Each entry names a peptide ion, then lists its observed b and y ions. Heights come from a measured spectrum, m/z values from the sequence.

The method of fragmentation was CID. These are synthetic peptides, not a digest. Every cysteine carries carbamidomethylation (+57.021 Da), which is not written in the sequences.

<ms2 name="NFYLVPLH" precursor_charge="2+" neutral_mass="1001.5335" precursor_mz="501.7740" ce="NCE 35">
<mz>888.498 741.429 637.334 578.366 538.266 465.282 444.753 425.182 371.218 366.214 262.119 233.145 156.077</mz>
<y>0.03 1.00 0.23 0.49 0.23 0.37 0.10 0.44 0.03 0.40 0.39 0.03 0.02</y>
<ion>"y7+" "y6+" "b5+" "y5+" "b4+" "y4+" "y7++" "b3+" "y6++" "y3+" "b2+" "y4++" "y1+"</ion>
</ms2>

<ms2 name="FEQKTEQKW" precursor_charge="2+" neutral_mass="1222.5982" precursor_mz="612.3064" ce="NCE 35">
<mz>1076.537 1019.516 947.495 891.421 819.436 763.362 691.341 634.320 590.293 538.772 533.272 510.261 474.251 461.251 446.214 410.222 405.177 333.192 277.118 205.097</mz>
<y>0.01 0.62 0.43 1.00 0.45 0.60 0.70 0.20 0.29 0.15 0.14 0.77 0.76 0.35 0.01 0.02 0.32 0.31 0.65 0.18</y>
<ion>"y8+" "b8+" "y7+" "b7+" "y6+" "b6+" "y5+" "b5+" "y4+" "y8++" "b4+" "b8++" "y7++" "y3+" "b7++" "y6++" "b3+" "y2+" "b2+" "y1+"</ion>
</ms2>

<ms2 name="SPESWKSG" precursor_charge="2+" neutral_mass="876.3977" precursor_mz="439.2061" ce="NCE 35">
<mz>790.373 715.341 693.320 587.246 564.278 477.246 401.167 395.690 358.174 347.164 314.135 291.166 185.092 163.071</mz>
<y>0.02 0.27 0.49 0.12 0.53 0.27 0.37 1.00 0.03 0.04 0.22 0.22 0.29 0.17</y>
<ion>"y7+" "b6+" "y6+" "b5+" "y5+" "y4+" "b4+" "y7++" "b6++" "y6++" "b3+" "y3+" "b2+" "y2+"</ion>
</ms2>